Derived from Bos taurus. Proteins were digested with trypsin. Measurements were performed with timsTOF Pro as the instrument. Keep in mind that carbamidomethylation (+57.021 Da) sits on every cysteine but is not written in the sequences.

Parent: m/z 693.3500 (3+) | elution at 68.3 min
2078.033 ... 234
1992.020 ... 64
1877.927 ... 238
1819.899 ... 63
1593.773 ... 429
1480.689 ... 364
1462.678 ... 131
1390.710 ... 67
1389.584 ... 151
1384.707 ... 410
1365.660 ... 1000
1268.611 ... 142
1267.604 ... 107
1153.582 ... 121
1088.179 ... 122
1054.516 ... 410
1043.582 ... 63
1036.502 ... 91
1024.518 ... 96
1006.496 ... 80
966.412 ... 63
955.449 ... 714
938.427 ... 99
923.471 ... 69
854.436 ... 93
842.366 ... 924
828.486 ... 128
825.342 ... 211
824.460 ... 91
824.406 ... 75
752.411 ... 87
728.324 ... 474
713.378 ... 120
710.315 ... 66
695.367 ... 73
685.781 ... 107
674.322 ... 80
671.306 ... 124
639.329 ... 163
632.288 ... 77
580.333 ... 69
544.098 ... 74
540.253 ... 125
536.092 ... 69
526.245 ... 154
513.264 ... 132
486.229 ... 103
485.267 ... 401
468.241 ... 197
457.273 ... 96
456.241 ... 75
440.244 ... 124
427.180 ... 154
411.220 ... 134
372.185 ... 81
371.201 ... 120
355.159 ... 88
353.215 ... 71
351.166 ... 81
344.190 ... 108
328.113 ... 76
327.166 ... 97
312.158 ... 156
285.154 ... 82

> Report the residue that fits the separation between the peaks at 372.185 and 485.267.
Subtraction gives 113.082, which matches the residue mass of leucine or isoleucine (L/I) (113.084).

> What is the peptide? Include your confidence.
1) SLGNIIDPDVVINGGQDHSK	99%

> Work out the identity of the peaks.
- 285.154: internal LGN
- 328.113: internal DPD
- 344.190: a4+
- 355.159: b4-NH3+
- 371.201: y3+
- 372.185: b4+
- 411.220: internal PDVV
- 427.180: internal DPDV
- 456.241: internal NIID
- 457.273: a5+
- 468.241: b5-NH3+
- 485.267: b5+
- 486.229: y4+
- 671.306: y6+
- 674.322: y13-H2O++
- 695.367: b7-H2O+
- 710.315: y7-H2O+
- 713.378: b7+
- 728.324: y7+
- 825.342: y8-NH3+
- 842.366: y8+
- 938.427: y9-NH3+
- 955.449: y9+
- 1024.518: b10+
- 1036.502: y10-H2O+
- 1054.516: y10+
- 1153.582: y11+
- 1268.611: y12+
- 1365.660: y13+
- 1390.710: b14-NH3+
- 1462.678: y14-H2O+
- 1480.689: y14+
- 1593.773: y15+
- 1877.927: y18+
- 2078.033: precursor+

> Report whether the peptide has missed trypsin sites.
There are none.